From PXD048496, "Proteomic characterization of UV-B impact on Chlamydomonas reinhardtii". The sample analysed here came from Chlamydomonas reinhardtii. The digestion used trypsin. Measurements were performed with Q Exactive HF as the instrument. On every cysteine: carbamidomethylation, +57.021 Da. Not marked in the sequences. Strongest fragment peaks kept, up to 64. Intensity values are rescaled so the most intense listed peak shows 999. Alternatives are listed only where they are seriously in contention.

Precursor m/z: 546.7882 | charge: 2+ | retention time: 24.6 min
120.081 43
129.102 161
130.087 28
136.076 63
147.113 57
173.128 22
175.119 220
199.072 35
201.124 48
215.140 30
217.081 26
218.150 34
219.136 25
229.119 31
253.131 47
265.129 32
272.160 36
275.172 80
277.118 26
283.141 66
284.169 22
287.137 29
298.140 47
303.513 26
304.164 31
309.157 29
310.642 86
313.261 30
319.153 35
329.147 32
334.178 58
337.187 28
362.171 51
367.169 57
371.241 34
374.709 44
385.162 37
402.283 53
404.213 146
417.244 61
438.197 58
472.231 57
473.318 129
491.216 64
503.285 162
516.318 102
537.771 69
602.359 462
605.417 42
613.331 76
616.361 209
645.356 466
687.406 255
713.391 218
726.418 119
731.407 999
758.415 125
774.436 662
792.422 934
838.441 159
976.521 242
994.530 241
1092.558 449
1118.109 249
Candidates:
  TLM[+15.9949]EELGKR - confident
Elemental formula: C45H81N13O16S
Error: -2.4 ppm
Explained intensity: 26%
Bond coverage: 5 of 8
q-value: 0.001
Protein: Glycosyl transferase CAP10 domain-containing protein (CHLRE_11g467670v5, A0A2K3D7M4)
Location: 366-374
Measured neutral mass: 1091.562 Da
Interpreted peaks:
y1: 175.12
y4: 473.32
y5: 602.36
y6: 731.41
b2: 215.14
b3: 362.17
b4: 491.22
y6-H2O: 713.39
a3: 334.18
Probably mixed in: ESVSALVEGAK, 2+, precursor 545.29. Ions: y1 147.11, b2 217.08, y2 218.15, y3 275.17, y4 404.21, y5 503.29, y7 687.41, y8 774.44